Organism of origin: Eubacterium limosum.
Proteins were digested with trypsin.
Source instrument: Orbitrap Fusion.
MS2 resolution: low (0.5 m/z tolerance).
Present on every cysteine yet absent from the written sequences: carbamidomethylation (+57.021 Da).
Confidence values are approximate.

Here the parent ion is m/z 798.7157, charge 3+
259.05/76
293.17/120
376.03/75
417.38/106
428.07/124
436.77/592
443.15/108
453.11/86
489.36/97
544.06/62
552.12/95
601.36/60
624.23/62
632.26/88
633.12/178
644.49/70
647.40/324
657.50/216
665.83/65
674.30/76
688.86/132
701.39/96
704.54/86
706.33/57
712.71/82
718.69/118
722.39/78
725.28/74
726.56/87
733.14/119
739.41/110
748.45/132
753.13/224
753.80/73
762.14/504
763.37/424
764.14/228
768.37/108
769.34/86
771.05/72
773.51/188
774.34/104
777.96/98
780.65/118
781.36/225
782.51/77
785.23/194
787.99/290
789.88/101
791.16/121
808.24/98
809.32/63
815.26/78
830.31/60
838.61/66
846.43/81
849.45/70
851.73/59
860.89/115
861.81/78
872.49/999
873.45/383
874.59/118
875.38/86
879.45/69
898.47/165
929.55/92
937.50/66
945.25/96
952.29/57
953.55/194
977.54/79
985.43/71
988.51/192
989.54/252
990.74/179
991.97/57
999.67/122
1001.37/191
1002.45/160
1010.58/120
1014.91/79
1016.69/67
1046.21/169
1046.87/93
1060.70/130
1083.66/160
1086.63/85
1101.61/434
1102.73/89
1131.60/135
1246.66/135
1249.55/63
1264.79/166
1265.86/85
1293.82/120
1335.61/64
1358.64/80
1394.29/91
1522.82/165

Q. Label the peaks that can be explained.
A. y3 (417.38); y5 (644.49); y7 (872.49); y7(2+) (436.77); y10 (1293.82); y10(2+) (647.40); y14(2+) (860.89); y16(2+) (953.55); b3 (376.03); b4 (489.36); b6 (674.30); b9 (988.51); b10 (1101.61); b11 (1264.79); b11(2+) (633.12); b13 (1522.82); b13(2+) (762.14); b17(2+) (989.54); b18(2+) (1046.21); b11-H2O (1246.66); b13-H2O(2+) (753.13); y7+i (873.45); b10+i (1102.73); b11+i (1265.86)

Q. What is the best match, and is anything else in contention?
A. EDMLGQNSLLYEEPMNLIER (confident)

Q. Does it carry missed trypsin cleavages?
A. Missed cleavages: none.

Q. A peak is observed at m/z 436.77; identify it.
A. At m/z 436.77 the ion is y7(2+), which denotes the last 7 residues (PMNLIER), charge 2+.

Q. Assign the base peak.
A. You are looking at y7 at m/z 872.49, which corresponds to the last 7 residues (PMNLIER), charge 1+.